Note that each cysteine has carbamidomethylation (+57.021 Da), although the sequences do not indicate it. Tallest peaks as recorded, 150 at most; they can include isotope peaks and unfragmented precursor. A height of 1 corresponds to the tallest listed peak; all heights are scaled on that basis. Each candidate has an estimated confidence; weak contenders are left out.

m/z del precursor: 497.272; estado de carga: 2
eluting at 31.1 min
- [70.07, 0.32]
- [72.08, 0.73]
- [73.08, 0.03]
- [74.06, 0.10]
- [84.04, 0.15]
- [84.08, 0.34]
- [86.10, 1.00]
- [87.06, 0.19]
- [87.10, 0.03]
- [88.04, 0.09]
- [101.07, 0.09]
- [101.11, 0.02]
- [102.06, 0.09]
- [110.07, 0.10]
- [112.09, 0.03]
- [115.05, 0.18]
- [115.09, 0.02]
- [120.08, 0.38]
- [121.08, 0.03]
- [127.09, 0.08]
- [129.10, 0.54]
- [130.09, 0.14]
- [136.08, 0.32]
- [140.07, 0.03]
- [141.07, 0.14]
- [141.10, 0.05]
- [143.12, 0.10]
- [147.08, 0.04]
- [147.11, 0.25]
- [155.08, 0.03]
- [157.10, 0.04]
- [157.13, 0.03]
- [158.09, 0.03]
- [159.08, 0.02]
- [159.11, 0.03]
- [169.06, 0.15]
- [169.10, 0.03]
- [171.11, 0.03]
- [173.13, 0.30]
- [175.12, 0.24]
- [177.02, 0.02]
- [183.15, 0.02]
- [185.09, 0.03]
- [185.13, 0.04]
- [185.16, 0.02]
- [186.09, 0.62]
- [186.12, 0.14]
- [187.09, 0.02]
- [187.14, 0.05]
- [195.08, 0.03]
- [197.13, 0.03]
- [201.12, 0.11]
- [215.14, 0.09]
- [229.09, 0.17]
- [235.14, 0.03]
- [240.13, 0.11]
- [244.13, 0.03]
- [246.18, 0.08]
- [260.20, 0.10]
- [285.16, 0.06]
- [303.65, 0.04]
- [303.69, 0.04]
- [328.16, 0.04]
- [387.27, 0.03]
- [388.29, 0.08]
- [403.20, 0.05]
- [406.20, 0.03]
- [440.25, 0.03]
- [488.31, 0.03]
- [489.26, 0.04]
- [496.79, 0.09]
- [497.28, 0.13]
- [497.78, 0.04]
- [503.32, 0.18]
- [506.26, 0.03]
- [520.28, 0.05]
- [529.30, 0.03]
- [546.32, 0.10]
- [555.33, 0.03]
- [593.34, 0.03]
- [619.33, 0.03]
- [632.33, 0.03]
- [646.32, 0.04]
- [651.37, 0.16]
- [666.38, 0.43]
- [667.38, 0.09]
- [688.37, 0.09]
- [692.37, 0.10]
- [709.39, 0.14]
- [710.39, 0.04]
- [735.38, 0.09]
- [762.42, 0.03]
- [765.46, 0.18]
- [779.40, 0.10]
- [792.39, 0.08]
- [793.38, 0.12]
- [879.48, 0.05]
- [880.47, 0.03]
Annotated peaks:
y1 +K 147.11
y2 +L 260.20
y3 +K 388.29
y4 +D 503.32
y5 +Y 666.38
y6 +V 765.46
y7 +N 879.48
y7++ 440.25
b1 +[Carbamyl]-A 115.05
b2 +N 229.09
b3 +V 328.16
y1-H2O 129.10
y1-NH3 130.09
a1 87.06
internal-VYDK 506.26
internal-YDKL 520.28
immonium V 72.08
immonium K-NH3 84.08
immonium L/I 86.10
immonium D 88.04
immonium K 101.11
immonium Y 136.08
immonium V M+1 73.08
immonium L/I M+1 87.10
y5 M+1 667.38
Potential peptides:
* [Carbamyl]-ANVYDKLK, 75%
* ANVYDK[Carbamyl]LK, 10%

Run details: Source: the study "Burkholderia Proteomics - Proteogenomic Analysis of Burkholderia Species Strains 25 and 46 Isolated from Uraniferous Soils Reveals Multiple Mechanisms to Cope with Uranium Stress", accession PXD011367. Species sampled: Burkholderia sp. H5.7(2011). Recorded for this sample: strain: SRS-46; genome: SAMN08567954; material: cells; treatment: uranyl nitrate; dose: 1000 µM uranium; time: 1 day; medium: 4 M medium with 0.04% yeast extract. The sample was digested using trypsin. Tandem mass spectra were obtained on Q Exactive.